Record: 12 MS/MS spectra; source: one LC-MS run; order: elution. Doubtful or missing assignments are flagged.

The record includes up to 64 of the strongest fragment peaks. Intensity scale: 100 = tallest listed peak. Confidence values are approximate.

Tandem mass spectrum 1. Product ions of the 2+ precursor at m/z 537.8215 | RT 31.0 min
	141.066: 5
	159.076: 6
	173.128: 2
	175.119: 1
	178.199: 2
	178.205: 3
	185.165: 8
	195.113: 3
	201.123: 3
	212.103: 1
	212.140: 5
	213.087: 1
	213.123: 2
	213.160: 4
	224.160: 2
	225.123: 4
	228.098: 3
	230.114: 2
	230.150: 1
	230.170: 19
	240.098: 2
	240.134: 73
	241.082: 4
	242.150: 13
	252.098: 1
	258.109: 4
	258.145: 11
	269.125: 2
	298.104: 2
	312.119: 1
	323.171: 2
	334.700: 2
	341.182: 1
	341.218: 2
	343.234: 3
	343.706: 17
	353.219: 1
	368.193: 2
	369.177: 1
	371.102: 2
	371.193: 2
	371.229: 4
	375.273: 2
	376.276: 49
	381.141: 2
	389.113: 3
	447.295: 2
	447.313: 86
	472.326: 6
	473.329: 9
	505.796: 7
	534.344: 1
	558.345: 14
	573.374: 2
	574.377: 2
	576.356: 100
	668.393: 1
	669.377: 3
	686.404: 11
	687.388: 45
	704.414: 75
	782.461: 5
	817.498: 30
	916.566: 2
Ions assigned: 376.276 y1 +K(tmt) | 447.313 y2 +A | 576.356 y3 +E | 704.414 y4 +Q | 817.498 y5 +L | 916.566 y6 +V | 159.076 b2 +GT | 258.145 b3 +V | 371.229 b4 +L | 558.345 y3-H2O | 686.404 y4-H2O | 687.388 y4-NH3 | 343.706 y4-H2O++ | 141.066 b2-H2O | 240.134 b3-H2O | 353.219 b4-H2O | 230.150 a3 | 343.234 a4 | 173.128 int(TV-CO) | 185.165 int(VL-CO) | 201.123 int(TV) | 213.160 int(VL) | 230.114 int(QE-CO) | 240.098 int(QE-H2O) | 242.150 int(LQ) | 258.109 int(QE) | 341.218 int(VLQ) | 371.193 int(LQE) | 230.170 cleaved tag
Putative peptide: GTVLQEAK(tmt) (prob. 0.99)
Mods: a TMT 6/10/11-plex tag on K8

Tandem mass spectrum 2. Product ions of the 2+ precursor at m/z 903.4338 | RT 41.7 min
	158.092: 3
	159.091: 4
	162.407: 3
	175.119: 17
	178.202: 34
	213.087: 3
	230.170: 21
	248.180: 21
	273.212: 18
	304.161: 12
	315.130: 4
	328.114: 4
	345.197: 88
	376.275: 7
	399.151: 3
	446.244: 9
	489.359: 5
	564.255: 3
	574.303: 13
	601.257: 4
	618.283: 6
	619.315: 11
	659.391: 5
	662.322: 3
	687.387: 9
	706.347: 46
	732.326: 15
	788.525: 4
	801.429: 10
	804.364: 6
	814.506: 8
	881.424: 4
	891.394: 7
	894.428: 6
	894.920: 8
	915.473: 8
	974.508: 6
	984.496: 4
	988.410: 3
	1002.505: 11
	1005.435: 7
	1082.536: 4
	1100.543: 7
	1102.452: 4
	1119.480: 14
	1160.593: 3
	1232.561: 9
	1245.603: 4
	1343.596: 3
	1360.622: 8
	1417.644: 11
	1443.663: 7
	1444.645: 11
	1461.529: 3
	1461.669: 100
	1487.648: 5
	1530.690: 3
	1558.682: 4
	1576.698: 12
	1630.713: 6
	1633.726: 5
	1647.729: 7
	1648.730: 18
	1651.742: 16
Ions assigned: 175.119 y1 +R | 304.161 y2 +E | 618.283 y5 +GQE | 804.364 y6 +W | 891.394 y7 +S | 1005.435 y8 +N | 1119.480 y9 +N | 1232.561 y10 +I | 1360.622 y11 +Q | 1461.669 y12 +T | 345.197 b1 +(tmt)-N(deam) | 446.244 b2 +T | 574.303 b3 +Q | 687.387 b4 +I | 801.429 b5 +N | 915.473 b6 +N | 1002.505 b7 +S | 1245.603 b9 +WG | 158.092 y1-NH3 | 601.257 y5-NH3 | 988.410 y8-NH3 | 1102.452 y9-NH3 | 1343.596 y11-NH3 | 1443.663 y12-H2O | 1444.645 y12-NH3 | 984.496 b7-H2O | 659.391 a4 | 974.508 a7 | 894.428 precursor-H2O++ | 894.920 precursor-NH3++ | 315.130 int(GQE) | 159.091 immonium W | 230.170 cleaved tag
Putative peptide: (tmt)-N(deam)TQINNSWGQEER (prob. 0.99)
Mods: a TMT 6/10/11-plex tag on the N-terminus and deamidation on N1

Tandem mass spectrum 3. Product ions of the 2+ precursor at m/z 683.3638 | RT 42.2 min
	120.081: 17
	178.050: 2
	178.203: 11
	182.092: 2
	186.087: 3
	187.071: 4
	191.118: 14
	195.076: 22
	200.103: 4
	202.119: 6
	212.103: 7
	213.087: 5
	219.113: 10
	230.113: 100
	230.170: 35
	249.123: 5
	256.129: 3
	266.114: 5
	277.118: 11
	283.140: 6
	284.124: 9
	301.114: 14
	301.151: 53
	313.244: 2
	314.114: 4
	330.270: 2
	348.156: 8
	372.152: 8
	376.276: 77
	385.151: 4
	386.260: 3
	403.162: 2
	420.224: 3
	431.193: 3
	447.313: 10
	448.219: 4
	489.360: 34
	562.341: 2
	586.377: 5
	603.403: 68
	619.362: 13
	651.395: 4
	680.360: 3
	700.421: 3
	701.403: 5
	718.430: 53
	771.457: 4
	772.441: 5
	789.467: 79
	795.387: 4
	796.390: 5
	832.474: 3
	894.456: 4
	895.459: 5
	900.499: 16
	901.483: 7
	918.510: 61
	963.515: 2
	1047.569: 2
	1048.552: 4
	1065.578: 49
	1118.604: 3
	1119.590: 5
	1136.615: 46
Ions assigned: 376.276 y1 +K(tmt) | 489.360 y2 +L | 603.403 y3 +N | 718.430 y4 +D | 789.467 y5 +A | 918.510 y6 +E | 1065.578 y7 +F | 1136.615 y8 +A | 230.113 b2 +TQ | 301.151 b3 +A | 448.219 b4 +F | 586.377 y3-NH3 | 700.421 y4-H2O | 701.403 y4-NH3 | 771.457 y5-H2O | 772.441 y5-NH3 | 900.499 y6-H2O | 901.483 y6-NH3 | 1047.569 y7-H2O | 1048.552 y7-NH3 | 1118.604 y8-H2O | 1119.590 y8-NH3 | 212.103 b2-H2O | 213.087 b2-NH3 | 283.140 b3-H2O | 284.124 b3-NH3 | 431.193 b4-NH3 | 202.119 a2 | 420.224 a4 | 187.071 int(AD) | 191.118 int(AF-CO) | 200.103 int(QA) | 219.113 int(AF) | 249.123 int(FE-CO) | 277.118 int(FE) | 301.114 int(ADN) | 348.156 int(AFE) | 120.081 immonium F | 230.170 cleaved tag
Putative peptide: TQAFEADNLK(tmt) (prob. 0.99)
Mods: a TMT 6/10/11-plex tag on K10

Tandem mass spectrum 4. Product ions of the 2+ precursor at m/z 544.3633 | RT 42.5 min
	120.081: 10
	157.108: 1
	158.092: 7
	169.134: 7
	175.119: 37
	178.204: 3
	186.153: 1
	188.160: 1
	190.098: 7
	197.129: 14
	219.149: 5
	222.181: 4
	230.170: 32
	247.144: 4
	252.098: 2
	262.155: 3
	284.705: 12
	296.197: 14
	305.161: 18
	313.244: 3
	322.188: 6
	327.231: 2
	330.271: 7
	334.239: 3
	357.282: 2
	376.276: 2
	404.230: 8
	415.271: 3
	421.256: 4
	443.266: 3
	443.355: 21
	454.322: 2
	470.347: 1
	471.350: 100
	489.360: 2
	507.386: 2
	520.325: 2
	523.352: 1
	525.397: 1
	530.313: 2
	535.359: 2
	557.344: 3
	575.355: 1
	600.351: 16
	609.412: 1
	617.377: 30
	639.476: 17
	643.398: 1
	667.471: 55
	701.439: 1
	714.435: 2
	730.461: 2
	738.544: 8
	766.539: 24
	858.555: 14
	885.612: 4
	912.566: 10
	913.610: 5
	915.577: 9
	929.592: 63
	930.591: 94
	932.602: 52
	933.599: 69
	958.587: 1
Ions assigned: 175.119 y1 +R | 322.188 y2 +F | 421.256 y3 +V | 520.325 y4 +V | 617.377 y5 +P | 730.461 y6 +I | 471.350 b2 +(tmt)-KI | 667.471 b4 +PV | 334.239 b4++ | 766.539 b5 +V | 913.610 b6 +F | 157.108 y1-H2O | 158.092 y1-NH3 | 305.161 y2-NH3 | 404.230 y3-NH3 | 600.351 y5-NH3 | 454.322 b2-NH3 | 330.271 a1 | 443.355 a2 | 639.476 a4 | 738.544 a5 | 885.612 a6 | 535.359 precursor-H2O++ | 169.134 int(PV-CO) | 197.129 int(PV) | 219.149 int(VF-CO) | 247.144 int(VF) | 296.197 int(PVV) | 443.266 int(PVVF) | 120.081 immonium F | 230.170 cleaved tag
Putative peptide: (tmt)-KIPVVFR (prob. 0.50); alternatively K(tmt)IPVVFR (prob. 0.40)
These differ only in where the modification sits.

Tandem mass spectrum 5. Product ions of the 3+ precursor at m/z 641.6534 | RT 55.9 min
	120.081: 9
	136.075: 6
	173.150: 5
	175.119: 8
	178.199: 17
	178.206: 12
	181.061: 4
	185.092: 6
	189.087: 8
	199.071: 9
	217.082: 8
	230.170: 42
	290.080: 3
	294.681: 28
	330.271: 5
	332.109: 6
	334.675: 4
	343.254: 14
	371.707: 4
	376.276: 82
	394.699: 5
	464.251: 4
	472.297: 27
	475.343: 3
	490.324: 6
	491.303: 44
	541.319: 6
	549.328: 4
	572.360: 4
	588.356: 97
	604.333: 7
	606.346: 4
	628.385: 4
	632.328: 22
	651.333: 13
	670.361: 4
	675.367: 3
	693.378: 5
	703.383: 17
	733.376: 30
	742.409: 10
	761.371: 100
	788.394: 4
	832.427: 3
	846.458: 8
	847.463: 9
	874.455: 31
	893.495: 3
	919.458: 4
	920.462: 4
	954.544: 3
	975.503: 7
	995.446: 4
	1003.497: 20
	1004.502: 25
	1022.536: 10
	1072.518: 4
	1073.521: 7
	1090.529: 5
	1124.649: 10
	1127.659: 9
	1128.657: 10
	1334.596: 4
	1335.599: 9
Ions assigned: 376.276 y1 +K(tmt) | 491.303 y2 +D | 588.356 y3 +P | 294.681 y3++ | 703.383 y4 +D | 832.427 y5 +E | 919.458 y6 +S | 343.254 b1 +(tmt)-L | 472.297 b2 +E | 632.328 b3 +C(cam) | 761.371 b4 +E | 874.455 b5 +L | 1003.497 b6 +E | 1090.529 b7 +S | 1334.596 b9 +ED | 1072.518 b7-H2O | 604.333 a3 | 733.376 a4 | 846.458 a5 | 975.503 a6 | 189.087 int(ES-CO) | 199.071 int(ES-H2O) | 217.082 int(ES) | 290.080 int(EC(cam)) | 332.109 int(SED) | 230.170 cleaved tag | 847.463 a5 isotope | 920.462 y6 isotope | 1004.502 b6 isotope | 1073.521 b7-H2O isotope | 1335.599 b9 isotope
Putative peptide: (tmt)-LEC(cam)ELESEDPDK(tmt) selected as M+1 (prob. 0.99)
Mods: a TMT 6/10/11-plex tag on the N-terminus, carbamidomethylation on C3 and a TMT 6/10/11-plex tag on K12

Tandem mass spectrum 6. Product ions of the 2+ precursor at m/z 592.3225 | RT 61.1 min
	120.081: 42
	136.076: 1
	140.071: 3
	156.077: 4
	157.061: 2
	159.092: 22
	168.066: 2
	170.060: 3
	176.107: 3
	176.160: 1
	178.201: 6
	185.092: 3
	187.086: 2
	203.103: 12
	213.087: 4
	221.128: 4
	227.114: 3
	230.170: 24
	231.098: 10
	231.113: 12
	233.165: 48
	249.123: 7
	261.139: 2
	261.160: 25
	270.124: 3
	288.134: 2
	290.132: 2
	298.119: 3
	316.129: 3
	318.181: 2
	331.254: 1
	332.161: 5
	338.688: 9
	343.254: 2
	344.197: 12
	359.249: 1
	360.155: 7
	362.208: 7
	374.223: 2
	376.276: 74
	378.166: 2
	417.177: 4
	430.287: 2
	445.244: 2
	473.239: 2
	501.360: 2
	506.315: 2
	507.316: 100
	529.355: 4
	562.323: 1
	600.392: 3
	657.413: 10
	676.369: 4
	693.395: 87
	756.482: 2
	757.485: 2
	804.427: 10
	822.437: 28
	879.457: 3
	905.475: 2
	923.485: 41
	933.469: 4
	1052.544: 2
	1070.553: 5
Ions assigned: 376.276 y1 +K(tmt) | 507.316 y2 +M | 693.395 y3 +W | 822.437 y4 +E | 923.485 y5 +T | 1070.553 y6 +F | 261.160 b2 +IF | 362.208 b3 +T | 359.249 y1-NH3 | 676.369 y3-NH3 | 804.427 y4-H2O | 905.475 y5-H2O | 1052.544 y6-H2O | 344.197 b3-H2O | 473.239 b4-H2O | 233.165 a2 | 203.103 int(TE-CO) | 213.087 int(TE-H2O) | 221.128 int(FT-CO) | 231.098 int(TE) | 231.113 int(FT-H2O) | 249.123 int(FT) | 288.134 int(EW-CO) | 298.119 int(EW-H2O) | 316.129 int(EW) | 360.155 int(FTE-H2O) | 378.166 int(FTE) | 417.177 int(TEW) | 120.081 immonium F | 159.092 immonium W | 230.170 cleaved tag
Putative peptide: IFTEWMK(tmt) (prob. 0.99)
Mods: a TMT 6/10/11-plex tag on K7

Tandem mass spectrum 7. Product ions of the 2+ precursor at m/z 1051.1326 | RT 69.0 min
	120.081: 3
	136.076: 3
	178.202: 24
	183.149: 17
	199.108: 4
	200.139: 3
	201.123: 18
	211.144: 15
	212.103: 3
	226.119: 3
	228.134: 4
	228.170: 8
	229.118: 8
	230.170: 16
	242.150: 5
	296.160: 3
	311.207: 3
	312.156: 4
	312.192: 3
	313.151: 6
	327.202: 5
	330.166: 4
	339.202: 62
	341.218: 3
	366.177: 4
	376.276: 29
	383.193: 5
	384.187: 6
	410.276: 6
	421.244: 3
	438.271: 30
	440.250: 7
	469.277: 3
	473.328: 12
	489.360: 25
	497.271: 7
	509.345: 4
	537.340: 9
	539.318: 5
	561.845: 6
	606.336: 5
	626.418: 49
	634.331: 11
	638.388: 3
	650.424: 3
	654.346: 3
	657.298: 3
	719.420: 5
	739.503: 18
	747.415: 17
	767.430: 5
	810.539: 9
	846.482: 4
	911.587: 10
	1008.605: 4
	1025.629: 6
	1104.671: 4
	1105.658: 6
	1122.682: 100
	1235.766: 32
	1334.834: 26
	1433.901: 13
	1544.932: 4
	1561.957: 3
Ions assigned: 376.276 y1 +K(tmt) | 489.360 y2 +L | 626.418 y3 +H | 739.503 y4 +L | 810.539 y5 +A | 911.587 y6 +T | 1025.629 y7 +N | 1122.682 y8 +P | 561.845 y8++ | 1235.766 y9 +L | 1334.834 y10 +V | 1433.901 y11 +V | 1561.957 y12 +Q | 229.118 b2 +DI | 330.166 b3 +T | 767.430 b7 | 1008.605 y7-NH3 | 1104.671 y8-H2O | 1105.658 y8-NH3 | 1544.932 y12-NH3 | 312.156 b3-H2O | 201.123 a2 | 183.149 int(PL-CO) | 199.108 int(TP) | 200.139 int(QV-CO) | 211.144 int(PL) | 212.103 int(PN) | 228.134 int(QV) | 242.150 int(LQ) | 312.192 int(ITP) | 313.151 int(PNT) | 327.202 int(QVV) | 339.202 int(PLQ) | 341.218 int(LQV) | 384.187 int(PNTA) | 438.271 int(PLQV) | 440.250 int(TPLQ) | 497.271 int(PNTAL) | 537.340 int(PLQVV) | 634.331 int(PNTALH) | 650.424 int(PLQVVL) | 230.170 cleaved tag
Putative peptide: DITPLQVVLPNTALHLK(tmt) (prob. 0.99)
Mods: a TMT 6/10/11-plex tag on K17

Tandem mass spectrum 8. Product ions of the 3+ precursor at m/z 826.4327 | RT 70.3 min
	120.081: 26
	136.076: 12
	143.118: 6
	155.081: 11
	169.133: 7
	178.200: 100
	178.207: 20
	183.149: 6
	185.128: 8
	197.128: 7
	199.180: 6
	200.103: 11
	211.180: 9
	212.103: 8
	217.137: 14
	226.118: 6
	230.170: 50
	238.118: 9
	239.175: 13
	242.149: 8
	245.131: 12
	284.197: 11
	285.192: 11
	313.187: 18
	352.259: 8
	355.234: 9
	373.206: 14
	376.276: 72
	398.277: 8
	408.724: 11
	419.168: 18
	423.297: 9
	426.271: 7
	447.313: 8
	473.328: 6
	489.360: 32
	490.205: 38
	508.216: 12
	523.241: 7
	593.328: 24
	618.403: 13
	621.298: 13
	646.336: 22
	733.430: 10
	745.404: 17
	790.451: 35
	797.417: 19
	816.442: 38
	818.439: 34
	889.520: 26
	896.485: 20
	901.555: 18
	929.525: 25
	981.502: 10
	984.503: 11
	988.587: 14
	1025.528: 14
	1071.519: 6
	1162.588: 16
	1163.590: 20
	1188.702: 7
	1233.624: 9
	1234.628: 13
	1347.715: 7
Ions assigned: 376.276 y1 +K(tmt) | 489.360 y2 +L | 618.403 y3 +E | 733.430 y4 +D | 790.451 y5 +G | 889.520 y6 +V | 988.587 y7 +V | 245.131 b2 +IM | 523.241 b4 +MF | 217.137 a2 | 212.103 int(GGP) | 226.118 int(GPA) | 120.081 immonium F | 230.170 cleaved tag
Putative peptide: IMMFIGGPATQGPGMVVGDELK(tmt) (prob. 0.90)
Mods: a TMT 6/10/11-plex tag on K22

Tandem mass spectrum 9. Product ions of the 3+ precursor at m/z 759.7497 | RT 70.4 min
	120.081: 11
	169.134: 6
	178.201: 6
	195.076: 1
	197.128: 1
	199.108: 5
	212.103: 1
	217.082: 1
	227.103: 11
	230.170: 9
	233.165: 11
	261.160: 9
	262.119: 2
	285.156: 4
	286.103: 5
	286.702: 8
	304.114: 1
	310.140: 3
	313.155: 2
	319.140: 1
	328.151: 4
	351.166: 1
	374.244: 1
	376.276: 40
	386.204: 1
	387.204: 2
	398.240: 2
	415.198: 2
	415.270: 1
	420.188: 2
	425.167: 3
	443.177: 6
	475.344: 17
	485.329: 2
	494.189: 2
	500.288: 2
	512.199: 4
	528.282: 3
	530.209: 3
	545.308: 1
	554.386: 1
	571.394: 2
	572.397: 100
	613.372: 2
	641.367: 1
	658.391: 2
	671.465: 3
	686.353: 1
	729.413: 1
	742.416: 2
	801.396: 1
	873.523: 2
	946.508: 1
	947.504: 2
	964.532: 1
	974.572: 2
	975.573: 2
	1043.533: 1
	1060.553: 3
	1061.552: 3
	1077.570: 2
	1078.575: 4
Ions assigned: 376.276 y1 +K(tmt) | 475.344 y2 +V | 572.397 y3 +P | 286.702 y3++ | 671.465 y4 +V | 873.523 y6 +DS | 974.572 y7 +T | 261.160 b2 +FL | 374.244 b3 +L | 545.308 b5 +GN | 658.391 b6 +L | 1077.570 b10 | 554.386 y3-H2O | 528.282 b5-NH3 | 641.367 b6-NH3 | 742.416 b7-NH3 | 946.508 b9-NH3 | 1060.553 b10-NH3 | 233.165 a2 | 169.134 int(VP-CO) | 197.128 int(VP) | 199.108 int(PE-CO) | 212.103 int(NP) | 217.082 int(TD) | 227.103 int(PE) | 262.119 int(FN) | 285.156 int(LGN) | 286.103 int(TDS-H2O) | 304.114 int(TDS) | 310.140 int(PET-H2O) | 319.140 int(GFN) | 328.151 int(PET) | 386.204 int(GNLT) | 398.240 int(LLGN) | 420.188 int(TGFN) | 443.177 int(PETD) | 530.209 int(PETDS) | 120.081 immonium F | 230.170 cleaved tag | 975.573 y7 isotope | 1061.552 b10-NH3 isotope
Putative peptide: FLLGNLTGFNPETDSVPVK(tmt) (prob. 0.99)
Mods: a TMT 6/10/11-plex tag on K19

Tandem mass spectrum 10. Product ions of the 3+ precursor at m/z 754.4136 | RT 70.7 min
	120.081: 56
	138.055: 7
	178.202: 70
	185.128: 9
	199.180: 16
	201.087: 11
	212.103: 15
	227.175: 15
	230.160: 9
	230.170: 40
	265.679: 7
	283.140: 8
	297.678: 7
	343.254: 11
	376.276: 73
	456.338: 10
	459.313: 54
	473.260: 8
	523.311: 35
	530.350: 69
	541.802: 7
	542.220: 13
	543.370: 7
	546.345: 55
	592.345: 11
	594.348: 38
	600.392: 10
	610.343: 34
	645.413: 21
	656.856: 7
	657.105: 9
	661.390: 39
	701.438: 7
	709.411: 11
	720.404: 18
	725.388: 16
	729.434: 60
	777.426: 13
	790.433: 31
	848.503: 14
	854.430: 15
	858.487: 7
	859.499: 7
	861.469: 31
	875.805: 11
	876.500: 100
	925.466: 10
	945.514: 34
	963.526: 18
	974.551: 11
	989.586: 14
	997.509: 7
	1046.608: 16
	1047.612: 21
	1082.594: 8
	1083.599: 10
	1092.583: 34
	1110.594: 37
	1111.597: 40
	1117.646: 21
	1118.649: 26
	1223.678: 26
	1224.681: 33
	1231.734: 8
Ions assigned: 376.276 y1 +K(tmt) | 523.311 y2 +M(ox) | 594.348 y3 +A | 297.678 y3++ | 725.388 y4 +M | 854.430 y5 +E | 925.466 y6 +A | 227.175 b2 +LL | 592.345 b5 +VEH | 720.404 b6 +Q | 777.426 b7 +G | 876.500 b8 +V | 963.526 b9 +S | 1110.594 b10 +F | 1223.678 b11 +L | 459.313 y2-CH4SO | 530.350 y3-CH4SO | 265.679 y3-CH4SO++ | 661.390 y4-CH4SO | 790.433 y5-CH4SO | 861.469 y6-CH4SO | 974.551 y7-CH4SO | 858.487 b8-H2O | 945.514 b9-H2O | 473.260 b9-H2O++ | 1092.583 b10-H2O | 199.180 a2 | 848.503 a8 | 1082.594 a10 | 120.081 immonium F | 230.170 cleaved tag | 1083.599 a10 isotope | 1111.597 b10 isotope | 1224.681 b11 isotope
Putative peptide: LLVEHQGVSFLLAEMAM(ox)K(tmt) (prob. 0.99)
Mods: oxidation on M17 and a TMT 6/10/11-plex tag on K18

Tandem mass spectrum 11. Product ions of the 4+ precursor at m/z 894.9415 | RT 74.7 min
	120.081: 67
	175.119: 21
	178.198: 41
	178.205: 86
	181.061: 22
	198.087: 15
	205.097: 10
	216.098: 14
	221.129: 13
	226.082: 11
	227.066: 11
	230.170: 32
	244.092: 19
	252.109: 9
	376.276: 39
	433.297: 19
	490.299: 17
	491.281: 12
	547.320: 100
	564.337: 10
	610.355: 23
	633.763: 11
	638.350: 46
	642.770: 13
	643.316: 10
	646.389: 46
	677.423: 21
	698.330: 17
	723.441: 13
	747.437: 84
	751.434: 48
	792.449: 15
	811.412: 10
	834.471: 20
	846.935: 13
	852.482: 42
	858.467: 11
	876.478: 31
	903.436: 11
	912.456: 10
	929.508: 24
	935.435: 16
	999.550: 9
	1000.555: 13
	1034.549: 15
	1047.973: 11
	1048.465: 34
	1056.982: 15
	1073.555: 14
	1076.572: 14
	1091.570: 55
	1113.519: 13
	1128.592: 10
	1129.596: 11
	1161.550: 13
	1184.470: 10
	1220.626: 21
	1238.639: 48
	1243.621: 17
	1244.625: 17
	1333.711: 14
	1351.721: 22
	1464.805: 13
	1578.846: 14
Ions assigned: 175.119 y1 +R | 490.299 y4 +TTL | 547.320 y5 +G | 646.389 y6 +V | 747.437 y7 +T | 876.478 y8 +E | 1034.549 y10 +GT | 1091.570 y11 +G | 1238.639 y12 +F | 1351.721 y13 +L | 1464.805 y14 +L | 1578.846 y15 +N | 244.092 b2 +QD | 1056.982 b18++ | 1113.519 b19++ +L | 1073.555 y11-H2O | 1220.626 y12-H2O | 1333.711 y13-H2O | 1129.596 y21-NH3++ | 226.082 b2-H2O | 227.066 b2-NH3 | 1184.470 b10-NH3 | 642.770 b11-H2O++ | 1047.973 b18-H2O++ | 1048.465 b18-NH3++ | 1161.550 b20-NH3++ | 216.098 a2 | 205.097 int(FG) | 252.109 int(HN) | 120.081 immonium F
Putative peptide: QDPLSHFNM(ox)DTLLMTTHNLLFGGTETVGTTLR (prob. 0.60); alternatively QDPLSHFNMDTLLM(ox)TTHNLLFGGTETVGTTLR (prob. 0.20); alternatively another sequence or form (prob. 0.20)
These differ only in where the modification sits.

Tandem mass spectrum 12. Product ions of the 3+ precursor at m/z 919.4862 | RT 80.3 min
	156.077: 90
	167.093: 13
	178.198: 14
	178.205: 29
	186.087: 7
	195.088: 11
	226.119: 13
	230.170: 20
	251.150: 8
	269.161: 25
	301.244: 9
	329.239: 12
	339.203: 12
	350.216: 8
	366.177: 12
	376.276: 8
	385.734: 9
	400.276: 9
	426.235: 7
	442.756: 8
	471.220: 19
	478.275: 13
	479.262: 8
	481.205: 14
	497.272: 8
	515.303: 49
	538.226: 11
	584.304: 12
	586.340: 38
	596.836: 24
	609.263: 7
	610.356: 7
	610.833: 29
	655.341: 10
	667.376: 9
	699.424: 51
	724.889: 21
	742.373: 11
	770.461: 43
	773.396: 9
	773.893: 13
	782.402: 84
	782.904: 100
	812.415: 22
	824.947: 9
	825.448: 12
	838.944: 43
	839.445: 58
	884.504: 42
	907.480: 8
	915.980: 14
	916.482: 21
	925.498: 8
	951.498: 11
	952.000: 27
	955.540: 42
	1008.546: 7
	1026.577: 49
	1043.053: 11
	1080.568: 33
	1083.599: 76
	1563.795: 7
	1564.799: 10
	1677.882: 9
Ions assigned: 156.077 y1 +H | 269.161 y2 +L | 471.220 y4 +SD | 584.304 y5 +L | 655.341 y6 +A | 742.373 y7 +S | 1080.568 y11 | 329.239 b1 +(tmt)-V | 400.276 b2 +A | 515.303 b3 +D | 586.340 b4 +A | 699.424 b5 +L | 770.461 b6 +A | 884.504 b7 +N | 955.540 b8 +A | 1026.577 b9 +A | 1083.599 b10 +G | 610.833 b11++ +H | 667.376 b12++ +L | 724.889 b13++ +D | 1563.795 b14 +D | 782.402 b14++ | 838.944 b15++ +L | 915.980 b17++ +PG | 951.498 b18++ +A | 251.150 y2-H2O | 366.177 y3-H2O | 773.396 b14-H2O++ | 773.893 b14-NH3++ | 1043.053 b20-NH3++ | 301.244 a1 | 167.093 int(GH-CO) | 186.087 int(AN) | 195.088 int(GH) | 226.119 int(PGA) | 339.203 int(LPGA) | 426.235 int(PGALS) | 481.205 int(HLDD) | 497.272 int(PGALSA) | 230.170 cleaved tag | 782.904 b14++ isotope | 839.445 b15++ isotope | 916.482 b17++ isotope | 1564.799 b14 isotope
Putative peptide: (tmt)-VADALANAAGHLDDLPGALSALSDLH (prob. 0.99)
Mods: a TMT 6/10/11-plex tag on the N-terminus

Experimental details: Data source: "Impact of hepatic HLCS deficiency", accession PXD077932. The sample analysed here came from Mus musculus. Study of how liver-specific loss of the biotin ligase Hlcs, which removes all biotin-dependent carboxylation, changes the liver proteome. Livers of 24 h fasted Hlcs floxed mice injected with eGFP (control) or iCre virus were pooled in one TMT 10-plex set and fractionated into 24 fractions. Conditions of this sample: run type: fraction series; material: liver; genotype: Hlcs floxed; time: 24 h fasted; tmt mix: eGFP-injected control and iCre-injected Hlcs liver knockout; fraction: 9. The protease here was trypsin. For these measurements the instrument was Orbitrap Fusion Lumos and fragmentation was done by HCD.